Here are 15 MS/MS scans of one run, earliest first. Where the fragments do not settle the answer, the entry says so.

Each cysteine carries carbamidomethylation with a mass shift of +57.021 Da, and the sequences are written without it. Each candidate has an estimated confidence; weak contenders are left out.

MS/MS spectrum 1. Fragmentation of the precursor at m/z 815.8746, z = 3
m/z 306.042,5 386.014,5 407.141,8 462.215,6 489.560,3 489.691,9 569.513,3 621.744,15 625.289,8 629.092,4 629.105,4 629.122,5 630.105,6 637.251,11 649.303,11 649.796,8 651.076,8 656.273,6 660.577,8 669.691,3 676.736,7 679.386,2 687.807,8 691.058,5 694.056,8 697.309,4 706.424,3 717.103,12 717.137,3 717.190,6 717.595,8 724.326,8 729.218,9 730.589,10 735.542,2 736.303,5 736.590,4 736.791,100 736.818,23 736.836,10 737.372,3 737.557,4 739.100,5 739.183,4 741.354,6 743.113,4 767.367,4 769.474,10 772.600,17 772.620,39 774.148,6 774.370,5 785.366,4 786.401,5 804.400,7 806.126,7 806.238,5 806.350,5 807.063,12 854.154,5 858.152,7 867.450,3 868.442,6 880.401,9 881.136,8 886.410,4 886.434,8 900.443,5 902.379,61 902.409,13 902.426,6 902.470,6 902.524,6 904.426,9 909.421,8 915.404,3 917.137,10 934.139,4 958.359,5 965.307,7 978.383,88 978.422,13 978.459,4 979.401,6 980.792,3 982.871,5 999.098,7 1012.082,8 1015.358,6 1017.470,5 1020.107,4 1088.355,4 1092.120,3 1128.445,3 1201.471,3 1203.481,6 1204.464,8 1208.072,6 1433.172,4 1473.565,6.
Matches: no reliable match

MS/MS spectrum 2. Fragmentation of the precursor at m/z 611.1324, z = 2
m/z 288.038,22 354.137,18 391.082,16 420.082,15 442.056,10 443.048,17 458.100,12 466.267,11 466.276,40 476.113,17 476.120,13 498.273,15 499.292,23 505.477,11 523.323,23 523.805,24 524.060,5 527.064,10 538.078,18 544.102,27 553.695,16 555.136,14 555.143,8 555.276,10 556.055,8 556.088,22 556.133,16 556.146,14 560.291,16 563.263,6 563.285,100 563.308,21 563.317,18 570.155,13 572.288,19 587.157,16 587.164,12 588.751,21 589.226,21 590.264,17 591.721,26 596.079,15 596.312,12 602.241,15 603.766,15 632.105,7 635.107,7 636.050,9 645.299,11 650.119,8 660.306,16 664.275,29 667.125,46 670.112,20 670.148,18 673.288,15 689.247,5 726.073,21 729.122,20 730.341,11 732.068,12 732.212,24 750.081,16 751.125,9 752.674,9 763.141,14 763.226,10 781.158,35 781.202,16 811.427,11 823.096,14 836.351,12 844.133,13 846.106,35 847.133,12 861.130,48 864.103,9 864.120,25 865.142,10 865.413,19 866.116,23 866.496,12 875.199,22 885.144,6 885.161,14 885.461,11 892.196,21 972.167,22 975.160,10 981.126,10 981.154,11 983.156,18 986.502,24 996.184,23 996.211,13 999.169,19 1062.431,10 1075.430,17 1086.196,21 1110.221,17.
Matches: unidentified

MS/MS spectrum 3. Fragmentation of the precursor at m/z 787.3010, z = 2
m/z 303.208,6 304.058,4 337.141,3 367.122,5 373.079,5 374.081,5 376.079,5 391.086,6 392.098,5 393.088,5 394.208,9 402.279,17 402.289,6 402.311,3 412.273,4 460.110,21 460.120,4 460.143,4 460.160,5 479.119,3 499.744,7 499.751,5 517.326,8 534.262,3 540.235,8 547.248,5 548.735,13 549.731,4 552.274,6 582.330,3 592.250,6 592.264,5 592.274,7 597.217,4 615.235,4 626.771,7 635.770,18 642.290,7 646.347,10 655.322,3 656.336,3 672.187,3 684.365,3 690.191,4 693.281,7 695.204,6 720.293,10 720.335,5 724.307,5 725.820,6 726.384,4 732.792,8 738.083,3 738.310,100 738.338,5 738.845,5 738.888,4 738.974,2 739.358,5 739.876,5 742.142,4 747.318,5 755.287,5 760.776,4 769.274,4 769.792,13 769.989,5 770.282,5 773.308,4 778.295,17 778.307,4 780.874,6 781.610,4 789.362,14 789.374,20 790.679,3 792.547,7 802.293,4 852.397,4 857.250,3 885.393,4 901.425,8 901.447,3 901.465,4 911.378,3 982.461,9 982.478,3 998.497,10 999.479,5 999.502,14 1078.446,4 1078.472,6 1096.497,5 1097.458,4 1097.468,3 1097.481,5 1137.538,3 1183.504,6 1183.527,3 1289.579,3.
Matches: unknown

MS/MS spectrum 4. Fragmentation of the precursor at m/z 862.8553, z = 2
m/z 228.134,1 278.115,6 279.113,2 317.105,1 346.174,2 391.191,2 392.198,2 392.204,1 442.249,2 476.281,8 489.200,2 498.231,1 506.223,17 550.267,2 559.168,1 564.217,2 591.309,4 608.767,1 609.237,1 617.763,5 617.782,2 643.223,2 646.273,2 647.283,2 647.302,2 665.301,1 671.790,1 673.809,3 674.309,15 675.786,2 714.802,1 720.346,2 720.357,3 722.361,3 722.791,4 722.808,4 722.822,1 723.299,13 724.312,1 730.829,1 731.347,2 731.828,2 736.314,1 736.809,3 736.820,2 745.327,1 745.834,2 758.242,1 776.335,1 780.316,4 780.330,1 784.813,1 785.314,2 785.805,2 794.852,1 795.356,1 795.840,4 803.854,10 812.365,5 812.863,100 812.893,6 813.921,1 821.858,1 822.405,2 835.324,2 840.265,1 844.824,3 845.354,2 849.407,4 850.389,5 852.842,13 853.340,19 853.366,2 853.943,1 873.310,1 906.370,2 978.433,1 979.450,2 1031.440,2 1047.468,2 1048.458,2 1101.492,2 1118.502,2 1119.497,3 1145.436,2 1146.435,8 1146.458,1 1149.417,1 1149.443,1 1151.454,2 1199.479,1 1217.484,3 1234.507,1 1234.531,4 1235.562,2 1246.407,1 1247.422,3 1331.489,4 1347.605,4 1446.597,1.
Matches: no reliable match

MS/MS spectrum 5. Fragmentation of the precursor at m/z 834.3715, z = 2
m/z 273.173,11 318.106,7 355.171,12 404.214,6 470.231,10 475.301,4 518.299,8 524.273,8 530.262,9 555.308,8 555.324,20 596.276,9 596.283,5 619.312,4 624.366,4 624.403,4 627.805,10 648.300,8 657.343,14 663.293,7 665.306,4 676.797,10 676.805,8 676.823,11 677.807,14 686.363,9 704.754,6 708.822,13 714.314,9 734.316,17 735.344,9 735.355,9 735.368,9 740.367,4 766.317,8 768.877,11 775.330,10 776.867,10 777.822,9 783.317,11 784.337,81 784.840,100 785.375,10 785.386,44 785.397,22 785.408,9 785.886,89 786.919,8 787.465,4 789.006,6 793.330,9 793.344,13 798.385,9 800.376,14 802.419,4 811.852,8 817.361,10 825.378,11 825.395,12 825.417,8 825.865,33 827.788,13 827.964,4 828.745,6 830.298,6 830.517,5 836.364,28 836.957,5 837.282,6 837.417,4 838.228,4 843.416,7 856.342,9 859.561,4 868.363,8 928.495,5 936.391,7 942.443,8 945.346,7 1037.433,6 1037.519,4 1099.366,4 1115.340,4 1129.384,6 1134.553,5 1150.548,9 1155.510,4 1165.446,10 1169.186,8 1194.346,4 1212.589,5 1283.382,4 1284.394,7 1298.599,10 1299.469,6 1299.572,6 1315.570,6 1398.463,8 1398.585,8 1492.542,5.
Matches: unknown

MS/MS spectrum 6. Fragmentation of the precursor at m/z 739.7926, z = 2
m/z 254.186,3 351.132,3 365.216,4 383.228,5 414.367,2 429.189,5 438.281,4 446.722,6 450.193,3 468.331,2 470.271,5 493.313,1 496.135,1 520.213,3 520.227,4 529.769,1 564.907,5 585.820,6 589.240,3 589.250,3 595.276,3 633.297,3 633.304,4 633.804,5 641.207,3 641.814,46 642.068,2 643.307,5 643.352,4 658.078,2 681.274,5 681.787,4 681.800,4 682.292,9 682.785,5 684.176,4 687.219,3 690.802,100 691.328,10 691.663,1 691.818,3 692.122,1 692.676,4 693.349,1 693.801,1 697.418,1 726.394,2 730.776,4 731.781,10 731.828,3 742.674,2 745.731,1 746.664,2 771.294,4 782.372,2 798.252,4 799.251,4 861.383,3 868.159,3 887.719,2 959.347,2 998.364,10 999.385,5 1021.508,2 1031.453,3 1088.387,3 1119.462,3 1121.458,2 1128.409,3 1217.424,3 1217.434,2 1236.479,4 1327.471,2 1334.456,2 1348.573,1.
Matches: unassigned

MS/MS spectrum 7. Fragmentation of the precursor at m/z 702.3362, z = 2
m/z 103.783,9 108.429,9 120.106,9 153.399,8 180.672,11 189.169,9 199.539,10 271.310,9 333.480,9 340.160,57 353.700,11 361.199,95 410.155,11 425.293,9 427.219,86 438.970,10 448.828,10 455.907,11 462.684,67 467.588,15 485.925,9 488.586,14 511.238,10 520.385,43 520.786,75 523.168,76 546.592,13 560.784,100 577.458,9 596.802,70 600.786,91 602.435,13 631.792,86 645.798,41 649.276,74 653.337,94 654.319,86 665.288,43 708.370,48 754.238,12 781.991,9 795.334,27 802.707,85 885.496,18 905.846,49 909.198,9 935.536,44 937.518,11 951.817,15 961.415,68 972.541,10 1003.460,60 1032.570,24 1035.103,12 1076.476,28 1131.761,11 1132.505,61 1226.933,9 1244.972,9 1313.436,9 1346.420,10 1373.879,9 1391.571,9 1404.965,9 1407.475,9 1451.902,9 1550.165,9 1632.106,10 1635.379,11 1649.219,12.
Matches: not identified

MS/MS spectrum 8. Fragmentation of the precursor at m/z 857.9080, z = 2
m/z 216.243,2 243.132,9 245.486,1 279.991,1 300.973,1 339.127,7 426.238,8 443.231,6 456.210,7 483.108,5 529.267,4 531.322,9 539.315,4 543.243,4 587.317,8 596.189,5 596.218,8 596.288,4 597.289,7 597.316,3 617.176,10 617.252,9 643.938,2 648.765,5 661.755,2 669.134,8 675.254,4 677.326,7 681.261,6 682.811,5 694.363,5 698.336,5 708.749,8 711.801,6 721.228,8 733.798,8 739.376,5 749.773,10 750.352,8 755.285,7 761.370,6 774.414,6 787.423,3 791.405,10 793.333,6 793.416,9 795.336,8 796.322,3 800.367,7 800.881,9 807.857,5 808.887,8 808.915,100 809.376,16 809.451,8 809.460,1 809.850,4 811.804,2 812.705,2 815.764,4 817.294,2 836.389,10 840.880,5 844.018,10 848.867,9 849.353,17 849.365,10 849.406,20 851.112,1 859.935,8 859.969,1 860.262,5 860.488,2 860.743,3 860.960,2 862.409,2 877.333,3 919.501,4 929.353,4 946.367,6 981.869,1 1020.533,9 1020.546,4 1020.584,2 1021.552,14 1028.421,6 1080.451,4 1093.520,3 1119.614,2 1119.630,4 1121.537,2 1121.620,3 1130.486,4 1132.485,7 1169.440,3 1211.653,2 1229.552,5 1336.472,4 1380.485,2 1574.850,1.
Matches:
- EISRTSNWGSSFSEK (0.40)
What each peak is: 243.132 [b2], 587.317 [b5], 597.289 [y5], 849.406 [prec-NH3(2+)], 1229.552 [y11]

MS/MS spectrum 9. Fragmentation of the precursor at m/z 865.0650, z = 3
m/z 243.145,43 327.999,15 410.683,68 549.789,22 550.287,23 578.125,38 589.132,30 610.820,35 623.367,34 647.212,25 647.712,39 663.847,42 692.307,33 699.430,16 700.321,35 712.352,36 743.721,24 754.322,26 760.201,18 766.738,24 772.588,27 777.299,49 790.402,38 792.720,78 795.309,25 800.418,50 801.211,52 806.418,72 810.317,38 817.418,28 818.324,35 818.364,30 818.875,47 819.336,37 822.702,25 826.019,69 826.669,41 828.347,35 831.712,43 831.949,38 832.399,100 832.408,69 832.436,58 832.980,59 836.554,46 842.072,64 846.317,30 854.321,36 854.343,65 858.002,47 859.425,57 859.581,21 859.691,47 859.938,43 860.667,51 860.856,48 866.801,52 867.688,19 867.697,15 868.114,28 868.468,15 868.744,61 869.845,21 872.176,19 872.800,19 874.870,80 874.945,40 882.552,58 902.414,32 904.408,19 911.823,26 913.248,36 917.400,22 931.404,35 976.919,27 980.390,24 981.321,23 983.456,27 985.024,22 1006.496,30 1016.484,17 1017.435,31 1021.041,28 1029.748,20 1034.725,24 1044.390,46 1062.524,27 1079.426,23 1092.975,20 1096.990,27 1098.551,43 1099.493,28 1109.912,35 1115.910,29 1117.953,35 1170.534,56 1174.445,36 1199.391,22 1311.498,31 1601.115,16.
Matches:
- AGAPLGRS[Phospho]PAPDSAS[Phospho]PTRLTEPER (0.40)
- AGAPLGRS[Phospho]PAPDS[Phospho]ASPTRLTEPER (0.10)
What each peak is, taking the likeliest candidate: 549.789 [y9(2+)], 550.287 [y9(2+) 13C], 623.367 [b7], 818.364 [y14(2+)], 832.408 [prec-H3PO4(3+)], 902.414 [y16(2+)], 976.919 [y17-H2O(2+)], 1096.990 [b21(2+)], 1170.534 [b12]

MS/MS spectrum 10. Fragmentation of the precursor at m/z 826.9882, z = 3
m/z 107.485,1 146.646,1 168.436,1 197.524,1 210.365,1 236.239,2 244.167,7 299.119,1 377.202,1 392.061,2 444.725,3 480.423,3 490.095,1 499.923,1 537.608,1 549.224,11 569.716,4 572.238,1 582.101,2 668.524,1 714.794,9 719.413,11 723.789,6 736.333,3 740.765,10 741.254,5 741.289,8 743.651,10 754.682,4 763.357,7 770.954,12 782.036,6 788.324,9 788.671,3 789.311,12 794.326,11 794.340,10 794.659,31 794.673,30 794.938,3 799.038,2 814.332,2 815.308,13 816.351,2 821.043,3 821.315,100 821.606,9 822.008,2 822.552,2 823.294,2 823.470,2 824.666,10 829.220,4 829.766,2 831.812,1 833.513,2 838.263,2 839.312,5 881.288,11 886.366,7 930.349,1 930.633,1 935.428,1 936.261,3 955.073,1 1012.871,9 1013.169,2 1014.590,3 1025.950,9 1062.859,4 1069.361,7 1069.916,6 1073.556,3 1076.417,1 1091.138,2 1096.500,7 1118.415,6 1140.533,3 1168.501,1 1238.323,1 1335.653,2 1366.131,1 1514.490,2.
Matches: none found

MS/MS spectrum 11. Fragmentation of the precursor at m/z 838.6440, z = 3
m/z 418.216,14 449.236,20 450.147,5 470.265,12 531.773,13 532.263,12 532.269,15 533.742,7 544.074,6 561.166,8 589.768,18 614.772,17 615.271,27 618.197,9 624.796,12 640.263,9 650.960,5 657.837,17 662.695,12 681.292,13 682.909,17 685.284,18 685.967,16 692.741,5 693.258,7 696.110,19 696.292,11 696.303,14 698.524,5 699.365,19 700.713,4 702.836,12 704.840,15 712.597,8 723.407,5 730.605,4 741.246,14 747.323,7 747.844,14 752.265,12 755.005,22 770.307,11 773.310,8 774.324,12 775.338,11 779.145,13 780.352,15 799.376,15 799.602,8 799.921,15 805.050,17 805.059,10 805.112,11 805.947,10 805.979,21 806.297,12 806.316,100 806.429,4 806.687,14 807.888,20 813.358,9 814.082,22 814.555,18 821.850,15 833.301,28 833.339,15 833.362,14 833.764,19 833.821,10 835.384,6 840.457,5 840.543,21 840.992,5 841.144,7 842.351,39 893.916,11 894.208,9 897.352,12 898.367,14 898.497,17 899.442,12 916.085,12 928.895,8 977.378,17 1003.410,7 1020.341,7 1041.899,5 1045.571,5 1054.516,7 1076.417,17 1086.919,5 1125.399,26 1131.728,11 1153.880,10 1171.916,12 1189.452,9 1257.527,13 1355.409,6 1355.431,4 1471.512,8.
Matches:
- TYS[Phospho]ECEDGTY[Phospho]SPEISWHHR (0.45)
- TYS[Phospho]ECEDGTYS[Phospho]PEISWHHR (0.35)
What each peak is, taking the likeliest candidate: 418.216 [y6(2+)], 449.236 [y3], 561.166 [b4], 696.303 [y10(2+)], 752.265 [b6-H3PO4], 775.338 [y12(2+)], 805.979 [prec-H3PO4(3+)], 897.352 [y14(2+)], 977.378 [y15(2+)], 1041.899 [y16(2+)], 1076.417 [y17-H3PO4(2+)], 1125.399 [y17(2+)], 1355.409 [b11-H3PO4]

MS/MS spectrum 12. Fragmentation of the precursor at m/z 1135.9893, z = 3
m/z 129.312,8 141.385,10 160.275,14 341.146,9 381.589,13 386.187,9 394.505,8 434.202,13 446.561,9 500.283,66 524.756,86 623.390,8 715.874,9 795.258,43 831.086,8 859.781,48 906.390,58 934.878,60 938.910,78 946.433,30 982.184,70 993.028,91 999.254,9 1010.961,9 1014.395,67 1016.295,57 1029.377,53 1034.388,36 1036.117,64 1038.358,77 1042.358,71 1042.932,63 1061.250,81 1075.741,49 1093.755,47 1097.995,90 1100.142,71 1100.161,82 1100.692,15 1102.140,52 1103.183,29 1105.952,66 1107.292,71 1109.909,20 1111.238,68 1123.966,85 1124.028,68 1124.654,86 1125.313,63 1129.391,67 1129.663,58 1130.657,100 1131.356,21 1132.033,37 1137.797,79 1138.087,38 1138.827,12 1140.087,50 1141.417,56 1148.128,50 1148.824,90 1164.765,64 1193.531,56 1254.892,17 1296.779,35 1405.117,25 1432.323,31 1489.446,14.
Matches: not identified

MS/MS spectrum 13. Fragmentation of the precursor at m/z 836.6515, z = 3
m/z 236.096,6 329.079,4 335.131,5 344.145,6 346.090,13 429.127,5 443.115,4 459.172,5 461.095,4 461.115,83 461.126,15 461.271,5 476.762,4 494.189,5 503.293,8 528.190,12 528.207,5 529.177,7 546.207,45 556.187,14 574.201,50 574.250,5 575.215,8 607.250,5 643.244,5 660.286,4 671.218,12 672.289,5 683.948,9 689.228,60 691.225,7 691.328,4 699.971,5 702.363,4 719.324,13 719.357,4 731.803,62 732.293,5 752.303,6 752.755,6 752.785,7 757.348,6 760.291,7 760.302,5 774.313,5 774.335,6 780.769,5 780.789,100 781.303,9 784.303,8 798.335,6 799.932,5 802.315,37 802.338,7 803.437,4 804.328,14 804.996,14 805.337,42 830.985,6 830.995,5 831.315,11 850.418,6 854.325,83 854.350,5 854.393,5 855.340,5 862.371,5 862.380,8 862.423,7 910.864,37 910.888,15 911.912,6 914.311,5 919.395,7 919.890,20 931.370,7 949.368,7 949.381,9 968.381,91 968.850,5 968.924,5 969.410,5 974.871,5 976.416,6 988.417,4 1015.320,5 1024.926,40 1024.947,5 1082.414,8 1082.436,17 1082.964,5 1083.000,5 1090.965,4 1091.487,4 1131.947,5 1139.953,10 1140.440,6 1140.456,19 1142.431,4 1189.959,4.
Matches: unassigned

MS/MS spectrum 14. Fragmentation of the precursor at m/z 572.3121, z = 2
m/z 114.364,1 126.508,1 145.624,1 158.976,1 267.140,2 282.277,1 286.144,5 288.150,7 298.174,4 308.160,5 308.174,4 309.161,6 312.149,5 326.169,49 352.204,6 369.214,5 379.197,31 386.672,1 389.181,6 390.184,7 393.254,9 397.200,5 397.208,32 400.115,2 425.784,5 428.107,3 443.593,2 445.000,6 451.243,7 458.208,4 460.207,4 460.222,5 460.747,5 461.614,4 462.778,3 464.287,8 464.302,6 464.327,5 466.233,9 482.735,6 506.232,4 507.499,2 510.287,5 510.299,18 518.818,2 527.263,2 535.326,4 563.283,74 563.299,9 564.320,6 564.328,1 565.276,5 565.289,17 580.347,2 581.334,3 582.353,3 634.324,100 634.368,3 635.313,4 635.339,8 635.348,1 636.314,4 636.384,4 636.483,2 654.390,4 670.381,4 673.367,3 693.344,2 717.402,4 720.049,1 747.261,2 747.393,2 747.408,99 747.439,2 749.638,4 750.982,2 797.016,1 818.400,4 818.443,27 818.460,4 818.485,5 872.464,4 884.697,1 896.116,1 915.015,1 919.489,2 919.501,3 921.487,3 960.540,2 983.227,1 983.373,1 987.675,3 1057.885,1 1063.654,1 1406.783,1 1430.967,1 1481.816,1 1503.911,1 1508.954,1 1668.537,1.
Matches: unknown

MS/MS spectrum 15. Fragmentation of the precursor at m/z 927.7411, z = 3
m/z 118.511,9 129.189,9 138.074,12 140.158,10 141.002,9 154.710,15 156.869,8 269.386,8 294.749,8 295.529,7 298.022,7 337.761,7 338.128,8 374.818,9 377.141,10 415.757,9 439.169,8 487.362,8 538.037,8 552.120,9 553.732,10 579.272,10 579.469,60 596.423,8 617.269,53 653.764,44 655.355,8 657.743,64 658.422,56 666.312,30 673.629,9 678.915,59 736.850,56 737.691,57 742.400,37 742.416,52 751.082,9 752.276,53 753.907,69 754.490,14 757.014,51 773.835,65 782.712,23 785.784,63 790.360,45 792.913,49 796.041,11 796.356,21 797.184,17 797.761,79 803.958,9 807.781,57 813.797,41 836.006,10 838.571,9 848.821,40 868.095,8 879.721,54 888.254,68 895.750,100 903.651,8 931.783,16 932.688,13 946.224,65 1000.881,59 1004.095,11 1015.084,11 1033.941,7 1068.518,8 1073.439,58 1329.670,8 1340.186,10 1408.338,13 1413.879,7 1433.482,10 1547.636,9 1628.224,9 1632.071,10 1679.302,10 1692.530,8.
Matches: no reliable match

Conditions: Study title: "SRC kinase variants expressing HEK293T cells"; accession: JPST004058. Sample organism: Homo sapiens. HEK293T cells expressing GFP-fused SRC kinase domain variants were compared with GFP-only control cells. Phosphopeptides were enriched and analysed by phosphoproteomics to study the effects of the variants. Lysate digested with EasyPep Mini kit; phosphopeptides enriched with High-Select TiO2 kit; LC-MS/MS. Conditions of this sample: strain: HEK293T; material: cell lysate; extract: TiO2 phosphopeptide enrichment; genotype: GFP only (control). Proteolysis was carried out with trypsin.